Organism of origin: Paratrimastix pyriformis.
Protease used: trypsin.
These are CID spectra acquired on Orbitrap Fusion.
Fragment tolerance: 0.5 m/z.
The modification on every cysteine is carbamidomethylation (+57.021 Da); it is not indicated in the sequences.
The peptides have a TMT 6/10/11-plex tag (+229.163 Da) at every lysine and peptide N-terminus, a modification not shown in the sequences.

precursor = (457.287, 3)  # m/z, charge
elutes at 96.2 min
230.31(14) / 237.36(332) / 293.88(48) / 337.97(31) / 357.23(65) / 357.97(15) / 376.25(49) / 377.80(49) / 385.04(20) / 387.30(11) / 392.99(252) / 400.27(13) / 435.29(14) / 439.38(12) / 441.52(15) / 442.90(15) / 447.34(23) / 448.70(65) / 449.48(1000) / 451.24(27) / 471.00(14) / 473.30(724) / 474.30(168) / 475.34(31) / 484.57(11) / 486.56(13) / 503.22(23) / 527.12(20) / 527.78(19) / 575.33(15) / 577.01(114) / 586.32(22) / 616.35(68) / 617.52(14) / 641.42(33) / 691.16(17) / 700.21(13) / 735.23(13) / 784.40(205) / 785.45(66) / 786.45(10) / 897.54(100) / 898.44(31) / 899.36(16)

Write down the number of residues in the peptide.
Length: 9 residues.

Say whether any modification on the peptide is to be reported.
None.

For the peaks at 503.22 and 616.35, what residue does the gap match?
Taking the difference yields 113.13, in agreement with leucine or isoleucine (L/I), residue mass 113.08.

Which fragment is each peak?
376.25 [y1], 473.30 [y2], 237.36 [y2(2+)], 586.32 [y3], 293.88 [y3(2+)], 377.80 [y5(2+)], 503.22 [b3], 616.35 [b4], 357.23 [b5(2+)], 784.40 [b6], 392.99 [b6(2+)], 897.54 [b7], 449.48 [b7(2+)], 451.24 [prec-H2O(3+)], 474.30 [y2 M+1], 617.52 [b4 M+1], 785.45 [b6 M+1], 898.44 [b7 M+1]

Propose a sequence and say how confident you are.
SADLPALPK (99%)

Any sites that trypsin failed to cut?
The peptide contains none.